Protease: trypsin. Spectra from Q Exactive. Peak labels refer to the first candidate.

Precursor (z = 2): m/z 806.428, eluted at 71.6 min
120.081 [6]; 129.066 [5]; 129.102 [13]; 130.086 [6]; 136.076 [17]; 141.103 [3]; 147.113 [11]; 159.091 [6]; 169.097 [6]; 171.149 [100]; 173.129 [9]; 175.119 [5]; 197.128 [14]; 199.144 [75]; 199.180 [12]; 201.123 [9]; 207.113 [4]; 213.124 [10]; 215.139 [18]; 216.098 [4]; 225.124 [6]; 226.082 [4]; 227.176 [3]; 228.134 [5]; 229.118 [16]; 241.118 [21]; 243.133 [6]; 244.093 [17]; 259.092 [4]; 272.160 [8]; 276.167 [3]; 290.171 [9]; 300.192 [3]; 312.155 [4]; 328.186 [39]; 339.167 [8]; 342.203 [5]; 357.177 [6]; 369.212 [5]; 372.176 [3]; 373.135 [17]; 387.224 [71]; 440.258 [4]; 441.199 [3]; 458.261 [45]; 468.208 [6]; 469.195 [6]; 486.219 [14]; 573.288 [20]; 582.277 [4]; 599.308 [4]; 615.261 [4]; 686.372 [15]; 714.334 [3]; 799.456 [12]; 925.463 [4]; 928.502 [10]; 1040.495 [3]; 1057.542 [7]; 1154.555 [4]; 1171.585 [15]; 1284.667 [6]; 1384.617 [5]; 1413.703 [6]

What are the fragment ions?
y1-18 = 129.102 | y1-17 = 130.086 | internal AP-28 = 141.103 | y1 = 147.113 | internal AP = 169.097 | a2 = 171.149 | b2 = 199.144 | internal LL-28 = 199.180 | internal VE-28 = 201.123 | internal PE[+14.0157]-28 = 213.124 | internal EI-28 = 215.139 | internal NE-28 = 216.098 | internal EI-18 = 225.124 | internal NE-18 = 226.082 | internal LL = 227.176 | internal IN = 228.134 | internal VE = 229.118 | internal PE[+14.0157] = 241.118 | internal EI = 243.133 | internal NE = 244.093 | internal EE = 259.092 | y2-18 = 272.160 | y2 = 290.171 | a3 = 300.192 | internal APE[+14.0157] = 312.155 | b3 = 328.186 | internal EIN-18 = 339.167 | internal VEI = 342.203 | internal EIN = 357.177 | y3-18 = 369.212 | internal EEL = 372.176 | internal NEE = 373.135 | y3 = 387.224 | y4 = 458.261 | internal EINE = 486.219 | y5 = 573.288 | y6 = 686.372 | y7 = 799.456 | y8 = 928.502 | y9 = 1057.542 | y10-17 = 1154.555 | y10 = 1171.585 | y11 = 1284.667 | y12 = 1413.703

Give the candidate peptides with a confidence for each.
#1 VVEINEELLDAPE[+14.0157]K (90%)

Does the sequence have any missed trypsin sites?
Missed cleavages: none.

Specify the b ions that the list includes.
b2 and b3.

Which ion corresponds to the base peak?
Ion a2 is the peak at m/z 171.149: the first 2 residues (VV), charge 1+, minus CO.

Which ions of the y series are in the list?
y1, y2, y3, y4, y5, y6, y7, y8, y9, y10, y11 and y12.